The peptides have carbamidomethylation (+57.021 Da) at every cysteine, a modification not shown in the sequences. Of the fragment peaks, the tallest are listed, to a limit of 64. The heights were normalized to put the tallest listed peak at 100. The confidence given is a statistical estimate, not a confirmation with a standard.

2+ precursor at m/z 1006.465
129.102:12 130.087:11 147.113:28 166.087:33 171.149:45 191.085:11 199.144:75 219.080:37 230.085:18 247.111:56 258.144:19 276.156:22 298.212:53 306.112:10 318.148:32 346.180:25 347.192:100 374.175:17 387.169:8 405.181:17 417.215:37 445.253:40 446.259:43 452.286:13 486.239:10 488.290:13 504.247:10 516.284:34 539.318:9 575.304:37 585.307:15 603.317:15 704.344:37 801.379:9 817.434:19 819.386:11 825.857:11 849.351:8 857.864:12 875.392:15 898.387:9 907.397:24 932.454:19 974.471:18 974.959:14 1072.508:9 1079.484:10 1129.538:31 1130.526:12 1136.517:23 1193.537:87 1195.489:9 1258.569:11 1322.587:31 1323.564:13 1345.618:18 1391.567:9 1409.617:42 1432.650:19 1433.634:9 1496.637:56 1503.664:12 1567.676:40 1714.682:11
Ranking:
#1 VVVM[Oxidation]ASSEGGM[Oxidation]DIEEVAEK [secure, 99%]
Modified residues: oxidation on M4 and oxidation on M11; Chemical formula: C82H138N20O34S2; Theoretical neutral mass: 2010.9126 Da; Explained intensity: 87%; Stretches of unproven order: none
Peak assignments: 129.102 -> y(1)-18 | 130.087 -> y(1)-17 | 147.113 -> y(1) | 171.149 -> a(2) | 191.085 -> M[Oxidation]A-28 internal | 199.144 -> b(2) | 219.080 -> M[Oxidation]A internal | 247.111 -> VM[Oxidation] internal | 258.144 -> y(2)-18 | 276.156 -> y(2) | 298.212 -> b(3) | 306.112 -> M[Oxidation]AS internal | 318.148 -> VM[Oxidation]A internal | 346.180 -> VVM[Oxidation] internal | 347.192 -> y(3) | 405.181 -> VM[Oxidation]AS internal | 417.215 -> VVM[Oxidation]A internal | 445.253 -> b(4) | 446.259 -> y(4) | 452.286 -> b(5)-64 | 488.290 -> a(5) | 516.284 -> b(5) | 539.318 -> b(6)-64 | 575.304 -> y(5) | 585.307 -> b(6)-18 | 603.317 -> b(6) | 704.344 -> y(6) | 801.379 -> b(8)-18 | 817.434 -> y(7) | 819.386 -> b(8) | 825.857 -> y(16)-64^2+ | 849.351 -> y(16)-17^2+ | 857.864 -> y(16)^2+ | 875.392 -> y(17)-64^2+ | 898.387 -> y(17)-18^2+ | 907.397 -> y(17)^2+ | 932.454 -> y(8) | 1072.508 -> y(10)-64 | 1079.484 -> y(9) | 1129.538 -> y(11)-64 | 1136.517 -> y(10) | 1193.537 -> y(11) | 1195.489 -> b(12) | 1322.587 -> y(12) | 1345.618 -> y(13)-64 | 1409.617 -> y(13) | 1432.650 -> y(14)-64 | 1496.637 -> y(14) | 1567.676 -> y(15)

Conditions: The study covers Homo sapiens and Burkholderia thailandensis. Experimental condition: extract: total lysate (input); fraction: gel band 9. Protein digestion was performed with trypsin. The mass spectrometer used for acquisition was Q Exactive.